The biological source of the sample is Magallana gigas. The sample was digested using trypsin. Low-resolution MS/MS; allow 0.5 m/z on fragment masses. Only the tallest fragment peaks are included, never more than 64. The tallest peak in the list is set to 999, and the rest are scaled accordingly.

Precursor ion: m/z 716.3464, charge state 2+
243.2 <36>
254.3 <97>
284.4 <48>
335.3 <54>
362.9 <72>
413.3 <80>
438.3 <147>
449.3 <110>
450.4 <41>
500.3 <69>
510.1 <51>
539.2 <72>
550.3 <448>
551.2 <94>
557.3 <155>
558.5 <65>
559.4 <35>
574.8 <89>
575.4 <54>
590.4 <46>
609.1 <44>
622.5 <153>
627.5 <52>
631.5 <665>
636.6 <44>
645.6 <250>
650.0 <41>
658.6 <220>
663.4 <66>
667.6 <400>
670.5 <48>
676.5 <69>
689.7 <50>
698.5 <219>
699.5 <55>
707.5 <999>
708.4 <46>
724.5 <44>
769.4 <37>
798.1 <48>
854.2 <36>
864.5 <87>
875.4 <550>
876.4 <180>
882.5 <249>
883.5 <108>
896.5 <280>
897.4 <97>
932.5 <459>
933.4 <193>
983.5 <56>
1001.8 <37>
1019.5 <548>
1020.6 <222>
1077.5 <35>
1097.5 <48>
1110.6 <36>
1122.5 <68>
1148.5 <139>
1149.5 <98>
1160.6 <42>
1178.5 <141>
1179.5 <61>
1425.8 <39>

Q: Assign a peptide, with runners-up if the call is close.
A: AVLESGPDITNC[+57.0215]R
Certainty: confident, 99%
Next best: none in contention

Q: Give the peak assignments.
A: 335.3 [y2], 449.3 [y3], 550.3 [y4], 663.4 [y5], 875.4 [y7], 438.3 [y7++], 932.5 [y8], 1019.5 [y9], 1148.5 [y10], 574.8 [y10++], 631.5 [y11++], 284.4 [b3], 413.3 [b4], 500.3 [b5], 557.3 [b6], 769.4 [b8], 882.5 [b9], 983.5 [b10], 1097.5 [b11], 622.5 [y11-H2O++], 539.2 [b6-H2O], 864.5 [b9-H2O], 707.5 [precursor-H2O++], 450.4 [y3 isotope], 551.2 [y4 isotope], 558.5 [b6 isotope], 876.4 [y7 isotope], 883.5 [b9 isotope], 933.4 [y8 isotope], 1020.6 [y9 isotope], 1149.5 [y10 isotope]

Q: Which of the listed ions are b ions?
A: b3, b4, b5, b6, b8, b9, b10 and b11.

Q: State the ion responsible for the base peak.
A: The ion at m/z 707.5 is precursor-H2O++, corresponding to the whole peptide after loss of water.

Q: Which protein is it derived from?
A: Fibronectin type-III domain-containing protein (A0A8W8J8N7), residues 248 to 260.

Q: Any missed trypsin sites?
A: No site was missed.